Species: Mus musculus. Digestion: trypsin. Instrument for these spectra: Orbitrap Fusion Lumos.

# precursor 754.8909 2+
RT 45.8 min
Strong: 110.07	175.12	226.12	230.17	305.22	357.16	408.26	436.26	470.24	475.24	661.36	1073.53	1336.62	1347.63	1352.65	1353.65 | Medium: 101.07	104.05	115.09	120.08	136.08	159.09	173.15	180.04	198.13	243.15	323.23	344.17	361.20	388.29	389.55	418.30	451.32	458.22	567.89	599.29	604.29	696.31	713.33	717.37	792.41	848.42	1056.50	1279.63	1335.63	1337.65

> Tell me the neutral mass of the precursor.
By the relation M = (m/z − 1.00728) × 2, M is 1507.767 Da.

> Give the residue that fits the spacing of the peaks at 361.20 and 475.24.
Here the gap is 114.04, a match for asparagine (N) with its residue mass of 114.04.

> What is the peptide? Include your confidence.
1. [+304.2071]-MPQMIENWR [firm, 99%]

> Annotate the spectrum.
1073.53 y8, 436.26 b1, 175.12 y1, 305.22 cleaved tag, 357.16 int PQM, 408.26 a1, 661.36 b3, 475.24 y3, 470.24 int PQMI, 159.09 imm W, 792.41 b4, 848.42 y6, 361.20 y2, 599.29 int PQMIE, 1056.50 y8-NH3, 104.05 imm M, 458.22 y3-NH3, 713.33 int PQMIEN, 717.37 y5, 604.29 y4, 344.17 y2-NH3, 101.07 imm Q

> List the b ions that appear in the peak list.
b1, b3 and b4.

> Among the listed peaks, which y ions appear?
y1, y2, y3, y4, y5, y6 and y8.